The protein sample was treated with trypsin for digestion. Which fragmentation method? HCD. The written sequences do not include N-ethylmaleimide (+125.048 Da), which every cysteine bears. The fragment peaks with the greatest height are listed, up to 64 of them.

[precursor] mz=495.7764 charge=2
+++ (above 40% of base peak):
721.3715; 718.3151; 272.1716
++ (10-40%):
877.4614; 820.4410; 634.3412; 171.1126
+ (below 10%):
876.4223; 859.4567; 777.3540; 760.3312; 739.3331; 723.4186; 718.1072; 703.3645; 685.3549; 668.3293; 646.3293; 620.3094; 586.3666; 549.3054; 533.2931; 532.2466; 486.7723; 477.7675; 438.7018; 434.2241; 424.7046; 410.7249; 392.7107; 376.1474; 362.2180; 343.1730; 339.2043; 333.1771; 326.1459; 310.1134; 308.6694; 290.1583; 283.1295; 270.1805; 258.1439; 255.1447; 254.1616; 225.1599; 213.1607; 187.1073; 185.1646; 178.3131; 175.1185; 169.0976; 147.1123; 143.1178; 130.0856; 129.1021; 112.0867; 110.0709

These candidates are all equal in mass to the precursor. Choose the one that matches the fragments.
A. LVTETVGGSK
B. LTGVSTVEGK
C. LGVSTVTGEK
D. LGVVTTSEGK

C, namely LGVSTVTGEK.

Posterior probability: 99%
Identified fragments:
| m/z | ion |
|---|---|
| 129.10 | y1-H2O |
| 130.09 | y1-NH3 |
| 143.12 | a2 |
| 147.11 | y1 |
| 171.11 | b2 |
| 258.14 | y2-H2O |
| 270.18 | b3 |
| 308.67 | y6-H2O++ |
| 333.18 | y3 |
| 339.20 | b4-H2O |
| 410.72 | y8++ |
| 434.22 | y4 |
| 486.77 | precursor-H2O++ |
| 533.29 | y5 |
| 634.34 | y6 |
| 703.36 | y7-H2O |
| 721.37 | y7 |
| 820.44 | y8 |
| 859.46 | y9-H2O |
| 877.46 | y9 |